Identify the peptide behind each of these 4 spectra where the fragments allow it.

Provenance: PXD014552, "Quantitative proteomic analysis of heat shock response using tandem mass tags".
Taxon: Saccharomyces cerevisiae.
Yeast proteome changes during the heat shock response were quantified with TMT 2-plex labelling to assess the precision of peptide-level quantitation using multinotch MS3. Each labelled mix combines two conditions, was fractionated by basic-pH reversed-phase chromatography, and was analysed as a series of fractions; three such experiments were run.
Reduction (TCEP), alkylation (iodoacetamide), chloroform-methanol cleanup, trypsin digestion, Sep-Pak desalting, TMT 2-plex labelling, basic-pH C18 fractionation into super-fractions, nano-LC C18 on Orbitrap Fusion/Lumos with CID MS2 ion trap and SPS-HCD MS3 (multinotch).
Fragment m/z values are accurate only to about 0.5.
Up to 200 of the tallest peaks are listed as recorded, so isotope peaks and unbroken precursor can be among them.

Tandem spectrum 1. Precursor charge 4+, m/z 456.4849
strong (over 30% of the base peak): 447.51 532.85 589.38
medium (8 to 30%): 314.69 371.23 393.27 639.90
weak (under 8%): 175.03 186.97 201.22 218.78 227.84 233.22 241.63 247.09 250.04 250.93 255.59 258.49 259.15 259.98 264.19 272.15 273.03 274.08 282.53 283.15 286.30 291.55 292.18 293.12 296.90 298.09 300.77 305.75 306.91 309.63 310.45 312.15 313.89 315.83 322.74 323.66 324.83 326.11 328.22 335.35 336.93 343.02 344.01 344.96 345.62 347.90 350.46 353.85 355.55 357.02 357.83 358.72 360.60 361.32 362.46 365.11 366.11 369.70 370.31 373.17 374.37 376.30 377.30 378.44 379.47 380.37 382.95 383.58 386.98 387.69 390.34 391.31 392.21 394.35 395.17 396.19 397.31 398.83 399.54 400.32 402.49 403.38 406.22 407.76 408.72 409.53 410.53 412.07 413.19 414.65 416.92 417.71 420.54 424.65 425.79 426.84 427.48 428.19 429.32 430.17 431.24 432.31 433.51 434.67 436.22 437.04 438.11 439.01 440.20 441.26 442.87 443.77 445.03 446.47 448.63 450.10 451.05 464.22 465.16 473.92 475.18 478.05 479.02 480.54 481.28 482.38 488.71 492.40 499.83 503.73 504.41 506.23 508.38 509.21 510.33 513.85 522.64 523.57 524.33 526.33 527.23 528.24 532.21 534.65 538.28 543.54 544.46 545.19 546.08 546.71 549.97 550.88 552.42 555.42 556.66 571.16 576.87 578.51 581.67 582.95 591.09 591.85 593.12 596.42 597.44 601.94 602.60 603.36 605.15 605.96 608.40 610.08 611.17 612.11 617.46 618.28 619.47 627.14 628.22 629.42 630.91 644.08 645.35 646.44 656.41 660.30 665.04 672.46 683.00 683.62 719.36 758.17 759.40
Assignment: unknown
Observed mass: 1821.910 Da

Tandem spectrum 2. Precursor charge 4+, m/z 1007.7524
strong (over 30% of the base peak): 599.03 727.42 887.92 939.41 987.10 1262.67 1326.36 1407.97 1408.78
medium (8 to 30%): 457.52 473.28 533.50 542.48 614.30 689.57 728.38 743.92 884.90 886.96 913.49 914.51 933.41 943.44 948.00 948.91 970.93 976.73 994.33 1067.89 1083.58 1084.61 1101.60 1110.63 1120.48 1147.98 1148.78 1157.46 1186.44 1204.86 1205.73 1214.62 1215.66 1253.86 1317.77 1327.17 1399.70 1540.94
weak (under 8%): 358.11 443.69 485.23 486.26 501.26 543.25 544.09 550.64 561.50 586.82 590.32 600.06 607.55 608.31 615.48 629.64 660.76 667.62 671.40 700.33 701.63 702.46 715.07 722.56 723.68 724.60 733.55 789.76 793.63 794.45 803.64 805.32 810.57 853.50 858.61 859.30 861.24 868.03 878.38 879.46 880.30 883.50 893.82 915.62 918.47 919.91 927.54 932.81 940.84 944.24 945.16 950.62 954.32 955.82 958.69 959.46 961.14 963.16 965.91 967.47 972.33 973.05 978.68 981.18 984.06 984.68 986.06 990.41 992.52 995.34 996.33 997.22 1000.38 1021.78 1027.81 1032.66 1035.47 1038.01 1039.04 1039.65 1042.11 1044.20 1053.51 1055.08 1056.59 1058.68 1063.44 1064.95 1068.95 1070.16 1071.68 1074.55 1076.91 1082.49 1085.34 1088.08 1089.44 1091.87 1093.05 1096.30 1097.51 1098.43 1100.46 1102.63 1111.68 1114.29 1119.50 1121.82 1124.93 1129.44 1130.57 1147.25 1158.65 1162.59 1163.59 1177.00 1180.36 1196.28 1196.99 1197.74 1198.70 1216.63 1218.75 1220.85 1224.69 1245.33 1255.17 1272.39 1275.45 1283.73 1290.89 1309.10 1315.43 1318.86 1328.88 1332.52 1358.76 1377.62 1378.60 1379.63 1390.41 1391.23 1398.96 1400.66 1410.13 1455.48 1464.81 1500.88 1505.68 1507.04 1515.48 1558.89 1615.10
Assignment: [TMT6plex]-QAGQIWSTIYQDNC[Carbamidomethyl]FTIGETGESLAK[TMT6plex]DAFYR
Probability correct: 0.99
Intensity explained: 31%; Cleavages seen: 14 of 30; From protein: Endoplasmic oxidoreductin-1 (ERO1, Q03103); Protein positions: 195-225; Observed mass: 4026.980 Da
Peak assignments:
| m/z | ion |
|---|---|
| 485.23 | y3 |
| 886.96 | y14^2 |
| 943.44 | y15^2 |
| 994.33 | y16^2 |
| 1067.89 | y17^2 |
| 1204.86 | y19^2 |
| 1326.36 | y21^2 |
| 1407.97 | y22^2 |
| 976.73 | y23^3 |
| 358.11 | b1 |
| 614.30 | b4 |
| 727.42 | b5 |
| 913.49 | b6 |
| 1101.60 | b8 |
| 1214.62 | b9 |
| 1377.62 | b10 |
| 689.57 | b10^2 |
| 948.00 | b14^2 |
| 1157.46 | b18^2 |
| 1083.58 | b8-H2O |
| 1399.70 | b23-H2O^2 |
| 1147.98 | y18^2 or b18-H2O^2 |
| 615.48 | b4 iso1 |
| 728.38 | b5 iso1 |
| 1084.61 | b8-H2O iso1 |
| 1102.63 | b8 iso1 |
| 1215.66 | b9 iso1 |
| 1378.60 | b10 iso1 |

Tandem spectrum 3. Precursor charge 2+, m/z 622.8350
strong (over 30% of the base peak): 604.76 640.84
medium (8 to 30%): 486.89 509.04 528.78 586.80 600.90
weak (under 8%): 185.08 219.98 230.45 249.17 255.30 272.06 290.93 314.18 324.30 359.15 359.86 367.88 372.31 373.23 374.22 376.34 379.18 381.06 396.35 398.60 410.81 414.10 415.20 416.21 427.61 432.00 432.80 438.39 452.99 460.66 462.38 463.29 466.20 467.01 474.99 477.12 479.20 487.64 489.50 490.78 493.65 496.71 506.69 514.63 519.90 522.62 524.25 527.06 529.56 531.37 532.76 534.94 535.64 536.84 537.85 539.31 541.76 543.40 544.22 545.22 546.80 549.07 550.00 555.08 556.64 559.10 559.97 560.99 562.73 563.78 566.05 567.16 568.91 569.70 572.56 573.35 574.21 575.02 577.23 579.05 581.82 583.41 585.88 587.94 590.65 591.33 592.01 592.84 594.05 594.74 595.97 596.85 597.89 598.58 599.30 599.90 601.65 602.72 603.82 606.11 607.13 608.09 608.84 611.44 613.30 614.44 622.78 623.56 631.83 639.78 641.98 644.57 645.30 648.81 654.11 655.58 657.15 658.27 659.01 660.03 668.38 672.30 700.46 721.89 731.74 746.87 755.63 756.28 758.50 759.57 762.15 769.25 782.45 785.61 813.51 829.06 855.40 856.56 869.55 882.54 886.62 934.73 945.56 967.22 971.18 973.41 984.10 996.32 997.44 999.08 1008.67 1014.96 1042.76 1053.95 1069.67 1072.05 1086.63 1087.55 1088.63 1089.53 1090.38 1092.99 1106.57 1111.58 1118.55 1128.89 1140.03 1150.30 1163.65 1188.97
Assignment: unidentified
Observed mass: 1243.655 Da

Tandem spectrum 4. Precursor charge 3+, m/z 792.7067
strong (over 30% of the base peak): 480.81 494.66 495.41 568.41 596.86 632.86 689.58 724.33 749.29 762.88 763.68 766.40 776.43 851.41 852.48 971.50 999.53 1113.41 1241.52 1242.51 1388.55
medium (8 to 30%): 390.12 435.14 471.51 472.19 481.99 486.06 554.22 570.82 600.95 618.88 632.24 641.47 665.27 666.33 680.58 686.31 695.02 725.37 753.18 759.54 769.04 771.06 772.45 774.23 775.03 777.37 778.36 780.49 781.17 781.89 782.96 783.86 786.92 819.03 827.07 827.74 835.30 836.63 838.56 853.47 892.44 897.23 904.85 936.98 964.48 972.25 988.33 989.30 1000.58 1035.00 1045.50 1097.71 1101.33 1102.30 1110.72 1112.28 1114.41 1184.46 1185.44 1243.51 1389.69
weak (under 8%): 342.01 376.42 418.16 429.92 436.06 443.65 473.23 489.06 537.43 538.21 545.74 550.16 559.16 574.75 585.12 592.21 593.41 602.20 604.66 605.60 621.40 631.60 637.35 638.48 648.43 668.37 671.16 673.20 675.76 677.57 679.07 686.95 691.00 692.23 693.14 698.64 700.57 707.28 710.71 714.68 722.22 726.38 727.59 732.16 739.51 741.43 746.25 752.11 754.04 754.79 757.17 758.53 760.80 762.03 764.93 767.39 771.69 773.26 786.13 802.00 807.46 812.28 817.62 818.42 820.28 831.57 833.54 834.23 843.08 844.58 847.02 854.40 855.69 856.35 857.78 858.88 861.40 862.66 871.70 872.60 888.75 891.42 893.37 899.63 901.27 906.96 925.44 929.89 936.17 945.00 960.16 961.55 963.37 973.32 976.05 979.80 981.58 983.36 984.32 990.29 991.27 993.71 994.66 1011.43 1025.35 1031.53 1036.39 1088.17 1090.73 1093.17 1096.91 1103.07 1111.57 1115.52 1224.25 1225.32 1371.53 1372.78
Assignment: [TMT6plex]-C[Carbamidomethyl]FQEGHFGANFQSSDFIR
Probability correct: 0.99
Intensity explained: 42%; Cleavages seen: 13 of 17; From protein: Chromatin structure-remodeling complex protein RSC8 (RSC8, P43609); Protein positions: 286-303; Observed mass: 2375.098 Da
Peak assignments:
| m/z | ion |
|---|---|
| 435.14 | y3 |
| 550.16 | y4 |
| 724.33 | y6 |
| 852.48 | y7 |
| 999.53 | y8 |
| 1113.41 | y9 |
| 1184.46 | y10 |
| 1241.52 | y11 |
| 1388.55 | y12 |
| 695.02 | y12^2 |
| 763.68 | y13^2 |
| 390.12 | b1 |
| 665.27 | b3 |
| 851.41 | b5 |
| 988.33 | b6 |
| 494.66 | b6^2 |
| 568.41 | b7^2 |
| 596.86 | b8^2 |
| 632.24 | b9^2 |
| 689.58 | b10^2 |
| 762.88 | b11^2 |
| 827.07 | b12^2 |
| 971.50 | b15^2 |
| 1101.33 | b17^2 |
| 835.30 | y7-NH3 |
| 786.92 | p-H2O^3 |
| 436.06 | y3 iso1 |
| 853.47 | y7 iso1 |
| 1000.58 | y8 iso1 |
| 1114.41 | y9 iso1 |
| 1185.44 | y10 iso1 |
| 1242.51 | y11 iso1 |
| 1389.69 | y12 iso1 |